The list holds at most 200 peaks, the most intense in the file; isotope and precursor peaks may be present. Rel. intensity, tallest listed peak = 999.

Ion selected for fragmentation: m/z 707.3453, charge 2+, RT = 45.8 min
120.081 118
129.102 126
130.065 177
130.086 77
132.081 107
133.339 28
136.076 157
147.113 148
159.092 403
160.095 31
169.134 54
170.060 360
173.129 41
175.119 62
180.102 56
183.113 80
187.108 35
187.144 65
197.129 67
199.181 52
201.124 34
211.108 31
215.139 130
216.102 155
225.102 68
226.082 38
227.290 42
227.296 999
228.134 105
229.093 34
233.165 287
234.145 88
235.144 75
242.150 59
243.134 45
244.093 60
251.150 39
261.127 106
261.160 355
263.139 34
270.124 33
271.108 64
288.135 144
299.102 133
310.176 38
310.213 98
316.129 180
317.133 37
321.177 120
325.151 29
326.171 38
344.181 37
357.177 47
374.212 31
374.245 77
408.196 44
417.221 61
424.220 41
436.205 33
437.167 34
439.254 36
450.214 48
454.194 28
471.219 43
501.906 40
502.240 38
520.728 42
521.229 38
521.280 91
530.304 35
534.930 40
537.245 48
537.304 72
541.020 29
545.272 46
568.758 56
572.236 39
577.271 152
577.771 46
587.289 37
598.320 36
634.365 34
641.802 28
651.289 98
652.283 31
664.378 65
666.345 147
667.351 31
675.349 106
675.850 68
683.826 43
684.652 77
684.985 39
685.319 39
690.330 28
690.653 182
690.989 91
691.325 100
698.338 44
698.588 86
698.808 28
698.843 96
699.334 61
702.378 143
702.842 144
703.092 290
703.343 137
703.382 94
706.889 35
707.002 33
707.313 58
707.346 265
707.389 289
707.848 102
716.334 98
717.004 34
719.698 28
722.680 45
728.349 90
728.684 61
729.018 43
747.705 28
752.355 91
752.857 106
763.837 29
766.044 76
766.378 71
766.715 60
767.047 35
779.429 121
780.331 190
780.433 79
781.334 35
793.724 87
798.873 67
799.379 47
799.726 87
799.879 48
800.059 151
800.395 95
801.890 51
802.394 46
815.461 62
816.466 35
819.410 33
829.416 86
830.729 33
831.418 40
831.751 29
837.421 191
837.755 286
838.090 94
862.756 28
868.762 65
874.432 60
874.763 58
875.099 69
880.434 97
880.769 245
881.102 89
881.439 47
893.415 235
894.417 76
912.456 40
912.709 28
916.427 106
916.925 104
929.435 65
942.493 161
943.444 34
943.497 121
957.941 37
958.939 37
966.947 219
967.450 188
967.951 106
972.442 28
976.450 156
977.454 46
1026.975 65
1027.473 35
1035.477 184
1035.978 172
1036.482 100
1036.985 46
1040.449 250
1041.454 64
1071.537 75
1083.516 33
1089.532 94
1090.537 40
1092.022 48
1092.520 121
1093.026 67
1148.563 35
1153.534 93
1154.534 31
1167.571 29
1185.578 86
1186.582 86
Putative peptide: LFIM(ox)LENSQM(ox)R
Match probability: 0.99
Lower-ranked matches: none
Modified residues: oxidation on M4 and oxidation on M10 | Theoretical neutral mass: 1412.6792 Da | Precursor error: -2.2 ppm | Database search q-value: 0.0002 | From protein: Pentraxin-related protein PTX3 (PTX3, P26022) | Location: 59-69 | Protein's organism: Homo sapiens | Neutral mass: 1412.676 Da
Interpreted peaks: imm(F) at 120.08, y1 at 175.12, a2 at 233.17, b2 at 261.16, b3 at 374.25, y3 at 450.21, y8^2 at 520.73, y8^2 M+1 at 521.23, b4 at 521.28, y4 at 537.25, y9-CH4SO^2 at 545.27, y9-NH3^2 at 568.76, y9^2 at 577.27, y9^2 M+1 at 577.77, y5-CH4SO at 587.29, b5 at 634.37, y10-H2O^2 at 641.80, y5 at 651.29, prec-CH4SO^2 at 675.35, prec-CH4SO^2 M+1 at 675.85, prec-H2O^2 at 698.34, prec^2 at 707.35, prec^2 M+1 at 707.85, y6-CH4SO at 716.33, y6 at 780.33, y6 M+1 at 781.33, y7-CH4SO at 829.42, y7 at 893.42, y7 M+1 at 894.42, y8-CH4SO at 976.45, y8-CH4SO M+1 at 977.45, y8 at 1040.45, y8 M+1 at 1041.45, y9-CH4SO at 1089.53, y9-CH4SO M+1 at 1090.54, y9 at 1153.53, y9 M+1 at 1154.53

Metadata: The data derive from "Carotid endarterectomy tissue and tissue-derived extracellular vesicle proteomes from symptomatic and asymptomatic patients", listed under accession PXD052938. Sample source (organism): Homo sapiens. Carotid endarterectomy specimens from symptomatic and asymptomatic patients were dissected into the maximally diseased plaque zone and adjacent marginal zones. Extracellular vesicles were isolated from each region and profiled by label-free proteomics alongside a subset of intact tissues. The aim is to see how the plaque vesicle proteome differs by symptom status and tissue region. Proteins were proteolysed with trypsin. Instrument: Orbitrap Exploris 480; fragmentation: HCD.